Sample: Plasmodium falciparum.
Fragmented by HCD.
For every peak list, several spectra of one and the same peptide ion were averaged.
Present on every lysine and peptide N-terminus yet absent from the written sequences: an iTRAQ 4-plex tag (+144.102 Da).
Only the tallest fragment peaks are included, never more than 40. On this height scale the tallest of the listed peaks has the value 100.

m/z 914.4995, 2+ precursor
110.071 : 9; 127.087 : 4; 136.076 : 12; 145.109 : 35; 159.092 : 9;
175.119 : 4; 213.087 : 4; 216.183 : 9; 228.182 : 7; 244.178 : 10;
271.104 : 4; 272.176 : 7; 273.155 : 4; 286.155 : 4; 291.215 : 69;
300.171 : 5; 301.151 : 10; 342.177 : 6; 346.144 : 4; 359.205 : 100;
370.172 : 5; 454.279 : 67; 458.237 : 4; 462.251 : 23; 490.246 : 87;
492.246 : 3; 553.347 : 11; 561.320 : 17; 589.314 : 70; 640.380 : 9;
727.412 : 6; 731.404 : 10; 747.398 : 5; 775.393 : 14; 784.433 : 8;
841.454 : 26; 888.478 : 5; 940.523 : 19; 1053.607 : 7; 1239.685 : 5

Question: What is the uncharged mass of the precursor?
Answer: The neutral mass is 1826.984 Da, from (m/z − 1.00728) × 2.

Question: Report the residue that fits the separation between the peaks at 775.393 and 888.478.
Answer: They sit 113.085 apart, and that matches leucine or isoleucine (L/I) (residue mass 113.084).

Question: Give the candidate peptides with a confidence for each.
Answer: VDMVWIVGGSSVYK
Est. probability: 99%

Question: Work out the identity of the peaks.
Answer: 291.215 y1, 454.279 y2, 553.347 y3, 640.380 y4, 727.412 y5, 784.433 y6, 841.454 y7, 940.523 y8, 1053.607 y9, 1239.685 y10, 244.178 b1, 359.205 b2, 490.246 b3, 589.314 b4, 775.393 b5, 888.478 b6, 216.183 a1, 462.251 a3, 561.320 a4, 747.398 a5, 272.176 int(WI-CO), 286.155 int(VW), 300.171 int(WI), 301.151 int(VGGS), 346.144 int(DMV), 136.076 immonium Y, 159.092 immonium W, 145.109 intact tag